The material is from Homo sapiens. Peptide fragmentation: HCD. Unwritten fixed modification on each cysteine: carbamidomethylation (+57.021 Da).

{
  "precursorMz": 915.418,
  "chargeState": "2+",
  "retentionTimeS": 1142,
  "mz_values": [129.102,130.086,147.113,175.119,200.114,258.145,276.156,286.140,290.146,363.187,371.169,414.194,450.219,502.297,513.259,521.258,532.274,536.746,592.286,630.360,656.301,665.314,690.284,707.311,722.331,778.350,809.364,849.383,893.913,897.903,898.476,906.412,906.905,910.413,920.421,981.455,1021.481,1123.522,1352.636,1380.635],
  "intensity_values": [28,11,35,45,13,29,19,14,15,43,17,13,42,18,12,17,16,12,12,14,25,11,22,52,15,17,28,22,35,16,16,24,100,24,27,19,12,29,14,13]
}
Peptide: [Carbamyl]-RGTSFDAAATSGGSASSEK
Posterior probability: 0.99
PTMs: carbamylation on the N-terminus | Calculated mass: 1828.8187 Da | From protein: Electron transfer flavoprotein subunit alpha, mitochondrial (ETFA, P13804) | Residues: 169-187 | Species: Homo sapiens | Neutral mass: 1828.821 Da | Order taken from the database: G2-F5, G13-S14
Ion assignments: 906.91 parent-NH3++ | 707.31 b6 | 363.19 y3 | 450.22 y4 | 147.11 y1 | 258.15 y2-H2O | 1123.52 y13 | 129.10 y1-H2O | 809.36 y9 | 920.42 b9 | 910.41 y10 | 906.41 parent-H2O++ | 849.38 b8 | 690.28 b6-NH3 | 981.46 y11 | 276.16 y2 | 521.26 y5 | 778.35 b7 | 722.33 y8 | 200.11 b1 | 592.29 b5 | 1021.48 b10 | 665.31 y7 | 130.09 y1-NH3